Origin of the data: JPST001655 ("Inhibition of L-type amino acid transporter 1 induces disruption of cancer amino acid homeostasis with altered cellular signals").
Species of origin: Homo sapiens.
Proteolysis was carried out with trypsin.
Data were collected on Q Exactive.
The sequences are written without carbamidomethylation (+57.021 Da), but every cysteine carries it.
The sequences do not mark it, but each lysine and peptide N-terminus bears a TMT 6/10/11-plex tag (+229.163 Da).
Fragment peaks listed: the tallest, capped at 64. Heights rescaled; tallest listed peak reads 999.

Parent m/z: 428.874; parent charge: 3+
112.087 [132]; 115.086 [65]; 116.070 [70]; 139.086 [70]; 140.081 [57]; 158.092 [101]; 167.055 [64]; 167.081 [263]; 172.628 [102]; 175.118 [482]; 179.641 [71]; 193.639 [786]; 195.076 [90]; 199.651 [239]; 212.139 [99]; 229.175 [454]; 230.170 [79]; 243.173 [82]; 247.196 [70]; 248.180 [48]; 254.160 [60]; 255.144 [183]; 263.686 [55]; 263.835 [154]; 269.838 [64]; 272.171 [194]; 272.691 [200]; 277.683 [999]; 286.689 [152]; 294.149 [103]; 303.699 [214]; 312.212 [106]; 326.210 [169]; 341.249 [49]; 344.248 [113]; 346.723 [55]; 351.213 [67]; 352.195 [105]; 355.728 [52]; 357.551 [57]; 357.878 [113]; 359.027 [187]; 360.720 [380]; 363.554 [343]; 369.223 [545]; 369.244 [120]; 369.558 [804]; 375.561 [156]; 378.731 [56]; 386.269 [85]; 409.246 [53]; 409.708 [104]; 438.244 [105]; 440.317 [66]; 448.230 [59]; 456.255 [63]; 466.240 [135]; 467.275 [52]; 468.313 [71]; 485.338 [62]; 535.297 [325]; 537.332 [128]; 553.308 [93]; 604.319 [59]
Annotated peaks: 112.087 is immonium R-NH3; 158.092 is y(1)-NH3; 175.118 is y(1); 193.639 is b(1)++; 230.170 is intact tag; 243.173 is b(2)++; 254.160 is y(2)-H2O; 255.144 is y(2)-NH3; 272.171 is y(2); 277.683 is b(3)-H3PO4++; 326.210 is b(4)-H3PO4++; 351.213 is y(3)-H2O; 352.195 is y(3)-NH3; 369.223 is y(3); 386.269 is b(1); 409.708 is b(5)-H3PO4++; 438.244 is y(4)-H3PO4; 468.313 is b(2)-NH3; 485.338 is b(2); 535.297 is y(5)-H3PO4
Interpretation: RVS(+79.97)PS(+79.97)PPR, probability 0.99
Molecular formula: C46[13C]4H88N15[15N]O19P2
Theoretical neutral mass: 1283.5991 Da
Protein match: Zinc finger protein 318 (ZNF318, Q5VUA4)
Residues: 77-84
Species: Homo sapiens
Precursor neutral mass: 1283.600 Da